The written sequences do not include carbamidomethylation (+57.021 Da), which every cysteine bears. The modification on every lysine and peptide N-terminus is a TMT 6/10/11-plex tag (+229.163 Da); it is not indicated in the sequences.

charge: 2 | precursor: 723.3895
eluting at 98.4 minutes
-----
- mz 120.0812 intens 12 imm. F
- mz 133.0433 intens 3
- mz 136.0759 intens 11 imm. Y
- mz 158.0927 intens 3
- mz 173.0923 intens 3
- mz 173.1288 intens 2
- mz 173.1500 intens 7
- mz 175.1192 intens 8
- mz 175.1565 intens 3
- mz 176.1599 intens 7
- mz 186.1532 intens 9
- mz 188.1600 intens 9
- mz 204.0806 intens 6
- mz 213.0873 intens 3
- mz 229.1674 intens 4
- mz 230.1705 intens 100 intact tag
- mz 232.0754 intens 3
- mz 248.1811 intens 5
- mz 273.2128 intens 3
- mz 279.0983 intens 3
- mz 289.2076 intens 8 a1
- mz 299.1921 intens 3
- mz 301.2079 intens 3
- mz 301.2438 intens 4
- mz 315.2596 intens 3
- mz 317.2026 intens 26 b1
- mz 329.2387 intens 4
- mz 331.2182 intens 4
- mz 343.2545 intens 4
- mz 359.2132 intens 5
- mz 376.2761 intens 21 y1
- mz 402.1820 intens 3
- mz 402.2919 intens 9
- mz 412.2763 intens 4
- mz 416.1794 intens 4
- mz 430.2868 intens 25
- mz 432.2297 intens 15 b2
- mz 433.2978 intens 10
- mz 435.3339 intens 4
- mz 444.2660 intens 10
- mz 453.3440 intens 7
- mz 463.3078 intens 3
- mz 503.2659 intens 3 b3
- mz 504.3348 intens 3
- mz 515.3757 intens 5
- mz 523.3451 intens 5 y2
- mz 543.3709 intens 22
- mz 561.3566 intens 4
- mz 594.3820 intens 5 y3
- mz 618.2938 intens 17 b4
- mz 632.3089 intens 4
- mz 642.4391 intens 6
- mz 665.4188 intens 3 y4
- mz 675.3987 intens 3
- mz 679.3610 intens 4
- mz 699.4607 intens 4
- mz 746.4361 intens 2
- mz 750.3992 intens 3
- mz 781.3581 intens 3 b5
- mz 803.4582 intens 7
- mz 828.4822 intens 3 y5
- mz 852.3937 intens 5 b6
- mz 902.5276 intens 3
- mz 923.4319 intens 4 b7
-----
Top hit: SDADYAAFK
Conf.: 0.99
Modifications: only the fixed ones | Formula: C60[13C]8H102N12[15N]2O20 | Precursor error: +2.8 ppm | Bonds covered: 8 of 8 | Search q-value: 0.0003 | Precursor neutral mass: 1444.764 Da

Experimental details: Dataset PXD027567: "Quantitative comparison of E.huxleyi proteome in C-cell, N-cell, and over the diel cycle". Source organism: Emiliania huxleyi. Digestion was done with trypsin. Recorded with HCD fragmentation (instrument: Q Exactive HF).